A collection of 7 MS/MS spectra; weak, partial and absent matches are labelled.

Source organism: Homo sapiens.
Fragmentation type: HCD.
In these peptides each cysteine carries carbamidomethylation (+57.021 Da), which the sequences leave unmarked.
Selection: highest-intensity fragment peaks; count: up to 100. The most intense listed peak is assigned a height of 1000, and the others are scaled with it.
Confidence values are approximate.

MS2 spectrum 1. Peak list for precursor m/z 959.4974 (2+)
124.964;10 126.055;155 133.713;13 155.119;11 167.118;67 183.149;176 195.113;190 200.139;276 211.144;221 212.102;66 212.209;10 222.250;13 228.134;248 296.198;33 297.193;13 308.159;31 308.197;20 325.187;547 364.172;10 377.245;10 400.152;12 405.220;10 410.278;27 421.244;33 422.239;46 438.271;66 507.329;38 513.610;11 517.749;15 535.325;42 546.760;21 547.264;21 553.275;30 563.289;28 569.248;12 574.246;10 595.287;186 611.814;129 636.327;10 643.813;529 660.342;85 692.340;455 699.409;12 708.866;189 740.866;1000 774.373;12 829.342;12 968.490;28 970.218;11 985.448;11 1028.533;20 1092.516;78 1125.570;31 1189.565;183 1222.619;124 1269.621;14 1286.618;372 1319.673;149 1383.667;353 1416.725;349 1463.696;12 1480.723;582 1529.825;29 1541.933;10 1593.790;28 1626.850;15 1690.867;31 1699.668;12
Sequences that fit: {"NLPLPPPPPPRGGDLM[Oxidation]AY": "90%"}
Assigned peaks: PP-CO internal at 167.118, LP-CO internal at 183.149, PP internal at 195.113, a2 at 200.139, LP internal at 211.144, b2 at 228.134, a3 at 297.193, b3-NH3 at 308.159, PLP internal at 308.197, b3 at 325.187, y3 at 400.152, a4 at 410.278, b4-NH3 at 421.244, b4 at 438.271, a5 at 507.329, b5 at 535.325, y10^2 at 546.760, y10^2 isotope at 547.264, y11-CH4SO^2 at 563.289, y11^2 at 595.287, y12-CH4SO^2 at 611.814, y12^2 at 643.813, y13-CH4SO^2 at 660.342, y13^2 at 692.340, y14-CH4SO^2 at 708.866, y14^2 at 740.866, y10 at 1092.516, y11-CH4SO at 1125.570, y11 at 1189.565, y12-CH4SO at 1222.619, y12 at 1286.618, y13-CH4SO at 1319.673, y13 at 1383.667, y14-CH4SO at 1416.725, y14-NH3 at 1463.696, y14 at 1480.723, y16 at 1690.867

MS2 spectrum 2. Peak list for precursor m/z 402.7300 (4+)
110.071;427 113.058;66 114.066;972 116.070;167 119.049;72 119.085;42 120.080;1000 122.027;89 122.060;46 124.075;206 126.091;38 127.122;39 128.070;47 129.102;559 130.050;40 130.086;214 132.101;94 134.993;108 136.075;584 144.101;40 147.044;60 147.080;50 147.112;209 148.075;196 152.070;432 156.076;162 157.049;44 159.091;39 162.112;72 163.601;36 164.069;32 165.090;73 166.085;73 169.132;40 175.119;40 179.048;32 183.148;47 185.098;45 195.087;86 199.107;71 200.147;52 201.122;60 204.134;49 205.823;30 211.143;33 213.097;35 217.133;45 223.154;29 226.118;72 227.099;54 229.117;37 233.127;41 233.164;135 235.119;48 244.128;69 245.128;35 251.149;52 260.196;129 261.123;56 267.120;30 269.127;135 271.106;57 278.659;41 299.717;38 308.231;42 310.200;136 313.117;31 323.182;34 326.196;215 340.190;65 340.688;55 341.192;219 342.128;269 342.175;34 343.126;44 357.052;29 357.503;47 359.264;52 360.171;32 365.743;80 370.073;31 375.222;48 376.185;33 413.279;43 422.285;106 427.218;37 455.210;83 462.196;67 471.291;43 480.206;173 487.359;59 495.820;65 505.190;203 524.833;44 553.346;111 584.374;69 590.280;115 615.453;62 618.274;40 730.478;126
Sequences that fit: {"YPEDLFIDKKVLK": "99%"}
Assigned peaks: immonium F at 120.080, y1-H2O at 129.102, y1-NH3 at 130.086, immonium Y at 136.075, y1 at 147.112, y5^3 at 205.823, a2 at 233.127, y2 at 260.196, b2 at 261.123, y5-NH3^2 at 299.717, y5^2 at 308.231, PED internal at 342.128, y3 at 359.264, y6^2 at 365.743, DLF internal at 376.185, y7-H2O^2 at 413.279, y7^2 at 422.285, PEDL internal at 455.210, DKKV internal at 471.291, y4 at 487.359, y8^2 at 495.820, b4 at 505.190, a5 at 590.280, y5 at 615.453, b5 at 618.274, y6 at 730.478

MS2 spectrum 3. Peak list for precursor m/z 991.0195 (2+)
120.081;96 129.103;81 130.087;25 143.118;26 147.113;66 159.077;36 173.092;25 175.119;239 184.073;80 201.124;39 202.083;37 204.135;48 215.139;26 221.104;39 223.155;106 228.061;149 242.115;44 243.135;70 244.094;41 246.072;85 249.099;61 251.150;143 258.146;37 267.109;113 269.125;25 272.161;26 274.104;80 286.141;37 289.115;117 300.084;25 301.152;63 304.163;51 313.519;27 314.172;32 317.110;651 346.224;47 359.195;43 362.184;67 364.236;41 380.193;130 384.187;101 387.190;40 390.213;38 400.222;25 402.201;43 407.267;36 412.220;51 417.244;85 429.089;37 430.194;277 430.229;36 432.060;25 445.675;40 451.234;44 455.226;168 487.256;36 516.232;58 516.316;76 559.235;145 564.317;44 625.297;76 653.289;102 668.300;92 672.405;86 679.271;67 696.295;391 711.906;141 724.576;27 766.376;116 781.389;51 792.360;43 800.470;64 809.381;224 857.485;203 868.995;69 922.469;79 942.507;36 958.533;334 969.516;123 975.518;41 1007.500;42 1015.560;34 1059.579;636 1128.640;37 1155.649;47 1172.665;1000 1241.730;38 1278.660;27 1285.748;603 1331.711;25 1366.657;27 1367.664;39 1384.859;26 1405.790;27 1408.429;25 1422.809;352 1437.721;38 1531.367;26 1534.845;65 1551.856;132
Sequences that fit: {"[Carbamyl]-SDALEHLLTTGQGVVLER": "99%"}
Assigned peaks: TG internal at 159.077, y1 at 175.119, LT internal at 215.139, HL-CO internal at 223.155, b2-H2O at 228.061, LE internal at 243.135, b2 at 246.072, EH-H2O internal at 249.099, HL internal at 251.150, EH internal at 267.109, a3 at 289.115, y2 at 304.163, ALE internal at 314.172, b3 at 317.110, LEH-H2O internal at 362.184, HLL internal at 364.236, LEH internal at 380.193, y3-NH3 at 400.222, a4 at 402.201, y3 at 417.244, b4 at 430.194, y4 at 516.316, b5 at 559.235, a6 at 668.300, y6 at 672.405, b6 at 696.295, y13^2 at 711.906, a7 at 781.389, y7 at 800.470, b7 at 809.381, y8 at 857.485, b8 at 922.469, y9 at 958.533, y10 at 1059.579, y11-NH3 at 1155.649, y11 at 1172.665, y12 at 1285.748, b13 at 1366.657, b13 isotope at 1367.664, y13-NH3 at 1405.790, y13 at 1422.809, y14 at 1551.856

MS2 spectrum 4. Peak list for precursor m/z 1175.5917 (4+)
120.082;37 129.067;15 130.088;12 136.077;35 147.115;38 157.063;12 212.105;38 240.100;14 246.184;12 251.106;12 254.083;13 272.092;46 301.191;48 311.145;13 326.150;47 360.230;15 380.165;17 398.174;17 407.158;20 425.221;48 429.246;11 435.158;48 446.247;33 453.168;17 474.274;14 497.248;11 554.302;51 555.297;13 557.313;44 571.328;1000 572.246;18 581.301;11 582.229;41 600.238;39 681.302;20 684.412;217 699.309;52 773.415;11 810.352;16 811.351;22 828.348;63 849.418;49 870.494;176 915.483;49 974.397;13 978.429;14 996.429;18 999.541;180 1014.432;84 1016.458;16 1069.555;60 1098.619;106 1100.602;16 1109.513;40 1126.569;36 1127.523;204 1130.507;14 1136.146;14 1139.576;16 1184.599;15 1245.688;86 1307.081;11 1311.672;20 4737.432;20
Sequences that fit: {"LTVACIFRGKM[Oxidation]STKEVDQQLLSVQTRNSSCFVEWIPNNVK": "60%"}
Assigned peaks: immonium F at 120.082, y1-NH3 at 130.088, y1 at 147.115, PN internal at 212.105, y2 at 246.184, PNN internal at 326.150, y3 at 360.230, PNNV internal at 425.221, y4 at 474.274, y5-NH3 at 554.302, y5 at 571.328, y6 at 684.412, y7 at 870.494, y8 at 999.541, y9 at 1098.619, y10 at 1245.688

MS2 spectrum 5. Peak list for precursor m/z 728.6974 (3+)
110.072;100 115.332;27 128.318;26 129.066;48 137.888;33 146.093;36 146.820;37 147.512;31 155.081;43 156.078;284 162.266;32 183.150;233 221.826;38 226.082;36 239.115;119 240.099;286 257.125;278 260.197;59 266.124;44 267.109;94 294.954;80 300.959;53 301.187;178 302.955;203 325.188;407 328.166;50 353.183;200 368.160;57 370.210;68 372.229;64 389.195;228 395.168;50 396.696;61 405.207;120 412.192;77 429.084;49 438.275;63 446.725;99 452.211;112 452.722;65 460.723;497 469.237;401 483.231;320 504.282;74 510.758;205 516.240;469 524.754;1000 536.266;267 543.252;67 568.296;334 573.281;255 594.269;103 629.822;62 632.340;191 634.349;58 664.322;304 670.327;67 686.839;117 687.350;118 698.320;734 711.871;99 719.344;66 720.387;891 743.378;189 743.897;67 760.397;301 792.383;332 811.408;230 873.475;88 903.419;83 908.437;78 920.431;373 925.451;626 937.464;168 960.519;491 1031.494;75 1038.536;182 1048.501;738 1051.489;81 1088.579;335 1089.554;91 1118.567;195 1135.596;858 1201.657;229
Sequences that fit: {"PGPHFQQQQPLNLSQAQQH with an M+1 precursor": "90%"}
Assigned peaks: immonium H at 110.072, b2 at 155.081, y1 at 156.078, QQ internal at 257.125, y2-H2O at 266.124, y2-NH3 at 267.109, PLN internal at 325.188, b4 at 389.195, y3-NH3 at 395.168, b7^2 at 396.696, y3 at 412.192, PLNL internal at 438.275, b8-NH3^2 at 452.211, b8^2 at 460.723, y4 at 483.231, y9-H2O^2 at 510.758, b9-NH3^2 at 516.240, b9^2 at 524.754, b5 at 536.266, y10^2 at 568.296, b10^2 at 573.281, y5-NH3 at 594.269, b11^2 at 629.822, b6 at 664.322, b12^2 at 686.839, y12-H2O^2 at 687.350, y6 at 698.320, b13^2 at 743.378, y13^2 at 760.397, b7 at 792.383, y7 at 811.408, b8-NH3 at 903.419, y8-NH3 at 908.437, b8 at 920.431, y8 at 925.451, y9 at 1038.536, b9 at 1048.501, y10-NH3 at 1118.567, y10 at 1135.596

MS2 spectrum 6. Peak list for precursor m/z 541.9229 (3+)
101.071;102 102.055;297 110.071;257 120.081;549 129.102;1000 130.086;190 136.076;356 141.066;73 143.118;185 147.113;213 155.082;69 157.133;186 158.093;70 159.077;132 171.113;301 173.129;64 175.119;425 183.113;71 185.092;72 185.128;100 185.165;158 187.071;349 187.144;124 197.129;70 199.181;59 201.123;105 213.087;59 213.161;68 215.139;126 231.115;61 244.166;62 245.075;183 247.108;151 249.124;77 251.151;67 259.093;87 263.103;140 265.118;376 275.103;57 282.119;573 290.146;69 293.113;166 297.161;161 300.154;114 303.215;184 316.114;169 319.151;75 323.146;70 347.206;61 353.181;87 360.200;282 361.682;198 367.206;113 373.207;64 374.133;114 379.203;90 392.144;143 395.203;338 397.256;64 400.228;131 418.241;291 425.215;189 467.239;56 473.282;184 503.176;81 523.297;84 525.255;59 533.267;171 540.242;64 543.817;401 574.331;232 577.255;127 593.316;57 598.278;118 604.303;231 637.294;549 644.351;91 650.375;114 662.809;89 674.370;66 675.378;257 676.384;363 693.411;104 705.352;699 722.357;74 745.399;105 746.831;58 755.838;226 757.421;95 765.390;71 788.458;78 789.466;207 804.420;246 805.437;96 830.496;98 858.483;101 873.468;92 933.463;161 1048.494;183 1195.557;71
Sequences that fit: {"LGQ[Deamidated]EFDEVTADDRK": "99%"}
Assigned peaks: immonium E at 102.055, immonium F at 120.081, y1-H2O at 129.102, y1-NH3 at 130.086, a2 at 143.118, y1 at 147.113, b2 at 171.113, b3 at 300.154, y2 at 303.215, GQ[Deamidated]E internal at 316.114, y6^2 at 353.181, EFD-H2O internal at 374.133, EFD internal at 392.144, y3-H2O at 400.228, y3 at 418.241, y8^2 at 467.239, y4 at 533.267, y10^2 at 598.278, y5 at 604.303, y11^2 at 662.809, y6 at 705.352, y13-H2O^2 at 746.831, y13^2 at 755.838, y7 at 804.420, y8 at 933.463, y9 at 1048.494, y10 at 1195.557

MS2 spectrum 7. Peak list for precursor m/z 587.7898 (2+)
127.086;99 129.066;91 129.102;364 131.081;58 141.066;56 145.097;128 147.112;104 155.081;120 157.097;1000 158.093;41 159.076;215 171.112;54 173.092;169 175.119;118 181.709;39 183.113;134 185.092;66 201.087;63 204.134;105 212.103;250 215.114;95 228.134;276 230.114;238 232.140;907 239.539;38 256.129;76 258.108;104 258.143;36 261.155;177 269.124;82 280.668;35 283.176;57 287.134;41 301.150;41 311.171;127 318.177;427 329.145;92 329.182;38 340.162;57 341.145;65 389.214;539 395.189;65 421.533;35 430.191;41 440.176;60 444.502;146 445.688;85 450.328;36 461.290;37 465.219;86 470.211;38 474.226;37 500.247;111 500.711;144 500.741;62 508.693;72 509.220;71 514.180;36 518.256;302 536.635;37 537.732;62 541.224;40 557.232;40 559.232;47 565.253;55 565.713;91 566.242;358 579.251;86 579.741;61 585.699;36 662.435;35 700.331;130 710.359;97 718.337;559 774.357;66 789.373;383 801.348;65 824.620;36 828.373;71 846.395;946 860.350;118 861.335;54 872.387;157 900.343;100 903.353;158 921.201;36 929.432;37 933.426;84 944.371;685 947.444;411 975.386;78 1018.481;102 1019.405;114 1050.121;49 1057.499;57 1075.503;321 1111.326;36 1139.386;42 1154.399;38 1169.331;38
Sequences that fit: {"VGATGAEAEAGGGK": "99%"}
Assigned peaks: GA internal at 129.066, a2 at 129.102, TG-CO internal at 131.081, TG-H2O internal at 141.066, AT-CO internal at 145.097, y1 at 147.112, AT-H2O internal at 155.081, b2 at 157.097, TG internal at 159.076, AT internal at 173.092, AE internal at 201.087, y2 at 204.134, GAT-H2O internal at 212.103, b3 at 228.134, GAT internal at 230.114, GAE internal at 258.108, y3 at 261.155, GATG internal at 287.134, y4-NH3 at 301.150, b4-H2O at 311.171, y4 at 318.177, GAEA internal at 329.145, b4 at 329.182, y5 at 389.214, y9^2 at 395.189, y11-H2O^2 at 465.219, y11^2 at 474.226, y6-H2O at 500.247, y12-H2O^2 at 500.741, y6 at 518.256, y8-H2O at 700.331, y8 at 718.337, y9 at 789.373, y10 at 846.395, y11-H2O at 929.432, y11 at 947.444, y12 at 1018.481, y13-H2O at 1057.499, y13 at 1075.503